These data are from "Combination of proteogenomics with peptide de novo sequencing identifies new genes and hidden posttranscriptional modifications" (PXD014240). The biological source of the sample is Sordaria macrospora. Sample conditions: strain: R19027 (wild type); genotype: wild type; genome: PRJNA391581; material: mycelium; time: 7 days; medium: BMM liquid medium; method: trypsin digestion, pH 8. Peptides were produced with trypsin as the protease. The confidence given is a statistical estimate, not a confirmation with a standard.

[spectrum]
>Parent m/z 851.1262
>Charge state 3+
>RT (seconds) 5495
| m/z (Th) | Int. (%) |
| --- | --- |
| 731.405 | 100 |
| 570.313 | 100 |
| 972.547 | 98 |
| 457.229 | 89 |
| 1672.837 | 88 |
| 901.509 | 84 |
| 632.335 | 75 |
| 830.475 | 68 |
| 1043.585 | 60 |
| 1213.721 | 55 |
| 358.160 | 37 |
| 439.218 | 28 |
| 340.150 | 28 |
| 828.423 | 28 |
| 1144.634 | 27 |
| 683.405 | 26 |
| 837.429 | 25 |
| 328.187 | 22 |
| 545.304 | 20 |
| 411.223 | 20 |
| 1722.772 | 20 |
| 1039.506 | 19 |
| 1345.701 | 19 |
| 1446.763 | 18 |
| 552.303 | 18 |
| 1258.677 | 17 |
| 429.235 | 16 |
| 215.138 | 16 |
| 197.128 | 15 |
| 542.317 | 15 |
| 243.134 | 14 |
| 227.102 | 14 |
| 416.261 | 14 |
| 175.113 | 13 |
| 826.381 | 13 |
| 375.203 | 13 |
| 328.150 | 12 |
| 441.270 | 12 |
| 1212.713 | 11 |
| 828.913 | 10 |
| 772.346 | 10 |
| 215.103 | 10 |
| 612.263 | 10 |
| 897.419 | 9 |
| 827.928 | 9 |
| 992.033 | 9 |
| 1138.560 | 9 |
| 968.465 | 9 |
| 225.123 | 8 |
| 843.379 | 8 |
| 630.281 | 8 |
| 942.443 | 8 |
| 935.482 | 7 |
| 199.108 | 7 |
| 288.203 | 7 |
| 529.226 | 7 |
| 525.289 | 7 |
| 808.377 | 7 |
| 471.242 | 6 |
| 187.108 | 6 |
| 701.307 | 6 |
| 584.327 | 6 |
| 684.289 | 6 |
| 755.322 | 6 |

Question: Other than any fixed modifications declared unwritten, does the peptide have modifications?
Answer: No, none to report.

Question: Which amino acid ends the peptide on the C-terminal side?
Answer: R = arginine.

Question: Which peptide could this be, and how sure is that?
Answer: EIDVIIPVPETSNTAAAVVSEQLR
Confidence: almost certain

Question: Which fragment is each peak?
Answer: y2 288.203, y3 416.261, y4 545.304, y5 632.335, y6 731.405, y7 830.475, y8 901.509, y9 972.547, y10 1043.585, y11 1144.634, y12 1258.677, y13 1345.701, y14 1446.763, y16 1672.837, b2 243.134, b3 358.160, b4 457.229, b5 570.313, y16-H2O 2+ 827.928, y16-NH3 2+ 828.423, b2-H2O 225.123, b3-H2O 340.150, b4-H2O 439.218, b5-H2O 552.303, a2 215.138, a4 429.235, a5 542.317, VS internal 187.108, PV internal 197.128, PE-CO internal 199.108, DV internal 215.103, PE internal 227.102, PET internal 328.150, IDV internal 328.187, IDVI internal 441.270, PETSN internal 529.226

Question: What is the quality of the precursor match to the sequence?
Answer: Expected m/z 851.1253; deviation +1.0 ppm.